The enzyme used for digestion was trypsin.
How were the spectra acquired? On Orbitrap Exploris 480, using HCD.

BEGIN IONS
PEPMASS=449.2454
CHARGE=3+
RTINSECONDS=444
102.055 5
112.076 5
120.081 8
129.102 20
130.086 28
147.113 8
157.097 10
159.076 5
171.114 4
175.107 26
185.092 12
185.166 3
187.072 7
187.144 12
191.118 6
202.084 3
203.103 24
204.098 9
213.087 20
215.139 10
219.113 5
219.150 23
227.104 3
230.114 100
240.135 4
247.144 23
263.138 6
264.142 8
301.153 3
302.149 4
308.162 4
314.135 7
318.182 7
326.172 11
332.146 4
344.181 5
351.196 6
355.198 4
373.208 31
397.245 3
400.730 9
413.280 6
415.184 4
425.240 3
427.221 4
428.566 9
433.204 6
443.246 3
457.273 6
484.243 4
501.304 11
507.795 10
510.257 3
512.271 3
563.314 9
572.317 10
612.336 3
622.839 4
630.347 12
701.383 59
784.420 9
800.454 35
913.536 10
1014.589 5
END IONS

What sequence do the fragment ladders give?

The precursor sits at m/z 449.2454 with charge 3+, so the neutral mass is 1344.714 Da.

y ladder from the C-terminus, baseline water + proton = 19.018:
y1 147.113: +128.095 = K
y3 373.208: +226.095 = tentatively E + P, order unknown
y4 501.304: +128.096 = K
y5 630.347: +129.043 = E
y6 701.383: +71.036 = A
y7 800.454: +99.071 = V
y8 913.536: +113.082 = L/I
y9 1014.589: +101.053 = T
Delta (MH+ - last y): 331.13 = an open gap

Here is the b series, read from the N-terminus and starting from a proton (1.007):
b2 203.103: +202.096 = tentatively A + M, or C + V, or T + T, order unknown
b3 332.146: +129.043 = E

These singly charged ions give only part of the sequence: <202.096>ETLVAEK<226.095>K. Leu and Ile weigh the same, so both are written L.

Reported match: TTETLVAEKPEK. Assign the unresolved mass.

The gap of 202.096 is TT, calculated 202.095.
The gap of 226.095 is PE, calculated 226.095.
Calculated mass 1344.714 Da; observed 1344.714 Da.

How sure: 99%
Identified fragments: y(6) at 701.38; y(7) at 800.45; y(3) at 373.21; y(1)-NH3 at 130.09; a(2) at 175.11; b(2) at 203.10; y(1)-H2O at 129.10; y(5) at 630.35; int TL-CO at 187.14; b(2)-H2O at 185.09; y(4) at 501.30; int ETL-H2O at 326.17; y(9)++ at 507.80; y(10)++ at 572.32; y(8) at 913.54; int TL at 215.14; y(7)++ at 400.73; y(10)-H2O++ at 563.31; y(1) at 147.11; b(3)-H2O at 314.14; y(6)++ at 351.20; y(8)++ at 457.27; y(9) at 1014.59; imm. E at 102.06; int ETL at 344.18; y(3)-H2O at 355.20; b(4)-H2O at 415.18; int VA at 171.11; int EKPE at 484.24; y(11)++ at 622.84; b(3) at 332.15; int PE at 227.10; y(5)-H2O at 612.34; p-H2O+++ at 443.25